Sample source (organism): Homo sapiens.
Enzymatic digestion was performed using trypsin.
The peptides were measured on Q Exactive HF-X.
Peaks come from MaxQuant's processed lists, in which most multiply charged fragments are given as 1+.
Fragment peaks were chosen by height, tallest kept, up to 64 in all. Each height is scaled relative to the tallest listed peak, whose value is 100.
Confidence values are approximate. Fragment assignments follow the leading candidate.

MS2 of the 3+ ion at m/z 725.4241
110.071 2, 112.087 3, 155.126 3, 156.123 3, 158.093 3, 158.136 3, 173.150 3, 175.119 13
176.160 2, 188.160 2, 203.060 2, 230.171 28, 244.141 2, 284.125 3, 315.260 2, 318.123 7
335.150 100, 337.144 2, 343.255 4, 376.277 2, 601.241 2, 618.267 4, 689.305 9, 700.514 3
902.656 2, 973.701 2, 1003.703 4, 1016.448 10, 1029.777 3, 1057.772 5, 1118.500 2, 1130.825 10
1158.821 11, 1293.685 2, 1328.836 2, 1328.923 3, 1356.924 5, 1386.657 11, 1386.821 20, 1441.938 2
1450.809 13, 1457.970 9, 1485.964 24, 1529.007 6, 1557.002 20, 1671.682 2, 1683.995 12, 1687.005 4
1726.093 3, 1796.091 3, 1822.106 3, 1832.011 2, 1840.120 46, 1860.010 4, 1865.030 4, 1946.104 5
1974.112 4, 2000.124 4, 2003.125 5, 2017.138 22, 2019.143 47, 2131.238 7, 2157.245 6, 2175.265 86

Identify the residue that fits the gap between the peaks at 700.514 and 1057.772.
The gap equals 357.258 and corresponds to lysine (K) with a TMT 6/10/11-plex tag, which has a residue mass of 357.258.

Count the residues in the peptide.
Residue count: 13.

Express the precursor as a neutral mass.
Evaluating 3 × (m/z − 1.00728) gives 2173.250 Da.

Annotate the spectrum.
  175.119 y1 +R
  335.150 y2 +C[Carbamidomethyl]
  618.267 y5 +PAD
  689.305 y6 +A
  1016.448 y9 +PTE
  1832.011 y12 +K[TMT6plex]K[TMT6plex]T
  343.255 b1 +[TMT6plex]-L
  700.514 b2 +K[TMT6plex]
  1057.772 b3 +K[TMT6plex]
  1158.821 b4 +T
  1356.924 b6 +PT
  1485.964 b7 +E
  1557.002 b8 +A
  1840.120 b11 +PAD
  158.093 y1-17
  318.123 y2-17
  601.241 y5-17
  1822.106 b11-18
  315.260 a1
  1029.777 a3
  1130.825 a4
  1328.923 a6
  1457.970 a7
  1529.007 a8
  284.125 int. PAD
  112.087 imm(R-17)
  230.171 cleaved tag

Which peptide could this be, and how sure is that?
1. [TMT6plex]-LK[TMT6plex]K[TMT6plex]TPTEAPADC[Carbamidomethyl]R (99%)